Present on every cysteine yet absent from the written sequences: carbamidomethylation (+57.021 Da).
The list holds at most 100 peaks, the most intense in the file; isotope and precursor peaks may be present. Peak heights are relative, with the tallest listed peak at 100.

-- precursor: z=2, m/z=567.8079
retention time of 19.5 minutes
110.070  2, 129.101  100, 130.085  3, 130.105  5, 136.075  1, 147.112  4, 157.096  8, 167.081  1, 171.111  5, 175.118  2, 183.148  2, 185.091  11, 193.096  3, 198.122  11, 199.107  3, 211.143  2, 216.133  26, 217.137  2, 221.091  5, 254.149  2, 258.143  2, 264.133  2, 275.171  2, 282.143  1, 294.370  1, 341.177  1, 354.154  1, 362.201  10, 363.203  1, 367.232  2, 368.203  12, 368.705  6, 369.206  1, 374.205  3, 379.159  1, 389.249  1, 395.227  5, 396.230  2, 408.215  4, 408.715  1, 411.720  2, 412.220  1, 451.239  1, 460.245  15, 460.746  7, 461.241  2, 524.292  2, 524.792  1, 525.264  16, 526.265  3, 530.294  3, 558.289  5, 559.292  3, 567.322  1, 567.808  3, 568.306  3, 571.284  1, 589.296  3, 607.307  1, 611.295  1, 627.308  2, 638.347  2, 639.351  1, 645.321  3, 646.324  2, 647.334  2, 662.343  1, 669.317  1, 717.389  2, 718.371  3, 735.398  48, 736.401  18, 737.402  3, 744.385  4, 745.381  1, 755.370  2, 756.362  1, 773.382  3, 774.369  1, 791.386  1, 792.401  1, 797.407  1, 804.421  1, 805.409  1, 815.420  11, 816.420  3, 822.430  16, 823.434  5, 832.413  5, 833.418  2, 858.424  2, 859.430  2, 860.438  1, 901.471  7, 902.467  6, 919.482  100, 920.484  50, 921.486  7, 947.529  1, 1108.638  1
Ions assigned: y1 +K = 147.11, y2 +Q = 275.17, y3 +S = 362.20, y4 +Y = 525.26, y5 +I = 638.35, y6 +P = 735.40, y6^2 = 368.20, y7 +S = 822.43, y7^2 = 411.72, y8 +P = 919.48, y8^2 = 460.25, y9^2 +K = 524.29, b2 +SK = 216.13, y1-H2O = 129.10, y1-NH3 = 130.09, y2-NH3 = 258.14, y6-H2O = 717.39, y6-NH3 = 718.37, y7-H2O = 804.42, y7-NH3 = 805.41, y8-H2O = 901.47, y8-H2O^2 = 451.24, b2-H2O = 198.12, b2-NH3 = 199.11, prec^2 = 567.81, int PS-CO = 157.10, int PS-H2O = 167.08, int PI-CO = 183.15, int PS = 185.09, int PI = 211.14, int PSP-H2O = 264.13, int PSP = 282.14, int PIY = 374.21, int YSQ = 379.16, int PSPI = 395.23, int PSPIY = 558.29, int PIYSQ = 589.30, int PSPIYS = 645.32, immonium Y = 136.08, y1-H2O isotope = 130.11, b2 isotope = 217.14, y3 isotope = 363.20, y6^2 isotope = 368.71, y6^2 2nd isotope = 369.21, int PSPI isotope = 396.23, y7^2 isotope = 412.22, y8^2 isotope = 460.75, y9^2 isotope = 524.79, y4 isotope = 526.27, int PSPIY isotope = 559.29, prec^2 isotope = 568.31, y5 isotope = 639.35, int PSPIYS isotope = 646.32, y6 isotope = 736.40, y6 2nd isotope = 737.40, y7 isotope = 823.43, y8-H2O isotope = 902.47, y8 isotope = 920.48, y8 2nd isotope = 921.49
Leading candidate: SKPSPIYSQK
Estimated probability: 0.99
Modified residues: none; Monoisotopic mass: 1133.6081 Da; Error: -6.0 ppm; Backbone bonds with an ion: 9 of 9; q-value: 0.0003; Neutral mass: 1133.601 Da

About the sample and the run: Origin (species): Flavobacterium johnsoniae UW101. The sample: strain: UW101; material: soluble fraction; extract: SDS-PAGE gel bands, trypsin digest. Digested with trypsin. Instrument: Orbitrap Fusion Lumos.